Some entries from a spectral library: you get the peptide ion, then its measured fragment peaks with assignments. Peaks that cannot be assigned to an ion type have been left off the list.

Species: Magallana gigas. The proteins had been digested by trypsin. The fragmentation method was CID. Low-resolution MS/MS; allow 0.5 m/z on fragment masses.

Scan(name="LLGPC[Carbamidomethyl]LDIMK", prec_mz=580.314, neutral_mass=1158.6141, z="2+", mz_values=[199.18, 227.24, 284.29, 391.34, 438.88, 467.39, 506.31, 523.89, 541.47, 571.08, 619.40, 769.45, 779.45, 876.46, 882.52, 933.48, 934.46, 1013.47], intensity_values=[120, 100, 36, 42, 163, 999, 41, 191, 29, 541, 39, 49, 31, 141, 32, 887, 233, 37], label=["a_2", "b_2", "b_3", "y_3", "y_7++", "y_8++", "y_4", "y_9++", "b_5", "precursor-H2O++", "y_5", "b_7", "y_6", "y_7", "b_8", "y_8", "y_8 13C", "b_9"])
Conf.: 99%

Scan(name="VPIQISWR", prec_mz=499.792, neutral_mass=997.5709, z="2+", mz_values=[197.18, 438.38, 448.29, 450.44, 490.97, 551.38, 561.35, 562.37, 620.38, 689.41, 690.41, 802.47, 803.48, 899.51], intensity_values=[33, 42, 123, 999, 119, 32, 177, 40, 28, 265, 63, 162, 42, 47], label=["b_2", "b_4", "y_3", "y_7++", "precursor-H2O++", "b_5", "y_4", "y_4 13C", "b_6-H2O", "y_5", "y_5 13C", "y_6", "y_6 13C", "y_7"])
Conf.: 99%

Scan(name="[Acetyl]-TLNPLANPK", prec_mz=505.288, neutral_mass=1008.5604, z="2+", mz_values=[227.28, 239.23, 244.25, 358.34, 371.33, 377.34, 429.32, 433.88, 496.44, 581.38, 639.41, 640.42, 652.41, 753.46, 766.47], intensity_values=[61, 53, 48, 77, 99, 56, 27, 216, 999, 31, 455, 24, 100, 100, 47], label=["y_2-NH3", "b_2-H2O", "y_2", "y_3", "b_3", "y_7++", "y_4", "y_8++", "precursor-H2O++", "b_5", "y_6", "y_6 13C", "b_6", "y_7", "b_7"])
Conf.: 99%

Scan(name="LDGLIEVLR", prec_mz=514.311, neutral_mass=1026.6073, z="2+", mz_values=[175.10, 201.13, 229.17, 286.24, 288.28, 381.31, 387.37, 399.30, 484.38, 494.35, 505.12, 629.42, 630.41, 641.31, 799.53, 800.50], intensity_values=[77, 114, 105, 134, 89, 138, 150, 303, 77, 90, 777, 999, 193, 81, 341, 107], label=["y_1", "a_2", "b_2", "b_3", "y_2", "b_4-H2O", "y_3", "b_4", "a_5", "b_5-H2O", "precursor-H2O++", "y_5", "y_5 13C", "b_6", "y_7", "y_7 13C"])
Conf.: 99%